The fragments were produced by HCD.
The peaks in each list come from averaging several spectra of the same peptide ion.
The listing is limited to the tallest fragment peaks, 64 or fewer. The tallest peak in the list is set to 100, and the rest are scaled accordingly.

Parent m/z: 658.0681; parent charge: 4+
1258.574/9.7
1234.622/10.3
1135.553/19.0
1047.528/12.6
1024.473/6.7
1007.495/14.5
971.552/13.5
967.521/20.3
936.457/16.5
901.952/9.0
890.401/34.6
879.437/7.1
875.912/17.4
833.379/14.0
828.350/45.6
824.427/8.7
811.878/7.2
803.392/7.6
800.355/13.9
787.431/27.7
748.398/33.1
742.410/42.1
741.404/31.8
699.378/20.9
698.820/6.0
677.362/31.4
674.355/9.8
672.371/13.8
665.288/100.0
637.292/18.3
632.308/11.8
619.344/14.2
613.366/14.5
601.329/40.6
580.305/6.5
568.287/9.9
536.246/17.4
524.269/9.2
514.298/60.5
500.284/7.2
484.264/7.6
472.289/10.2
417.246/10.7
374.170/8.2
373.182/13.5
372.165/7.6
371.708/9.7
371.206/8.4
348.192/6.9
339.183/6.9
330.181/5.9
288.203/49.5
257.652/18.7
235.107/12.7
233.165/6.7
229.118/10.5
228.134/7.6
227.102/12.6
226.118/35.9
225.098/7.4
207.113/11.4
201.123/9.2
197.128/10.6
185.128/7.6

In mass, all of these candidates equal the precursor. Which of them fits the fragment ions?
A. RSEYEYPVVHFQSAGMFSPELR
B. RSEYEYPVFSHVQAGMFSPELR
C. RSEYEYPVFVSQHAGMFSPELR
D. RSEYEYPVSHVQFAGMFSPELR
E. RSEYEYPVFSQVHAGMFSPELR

Option B: RSEYEYPVFSHVQAGMFSPELR. Counting the matched b and y ions gives 18 for A, 21 for B, 18 for C, 18 for D and 19 for E.

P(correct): 99%
Assigned peaks:
197.128,internal PV
207.113,internal FS-CO
225.098,internal SH
227.102,internal PE
228.134,internal VQ
235.107,internal FS
257.652,y4 2+
288.203,y2
372.165,internal FSH
373.182,b3
417.246,y3
514.298,y4
536.246,b4
568.287,y10 2+
601.329,y5
637.292,a5
665.288,b5
748.398,y6
800.355,a6
803.392,y14 2+
811.878,b13 2+
828.350,b6
875.912,b15 2+
879.437,y7
936.457,y8
1007.495,y9
1024.473,b8
1135.553,y10
1234.622,y11
1258.574,b10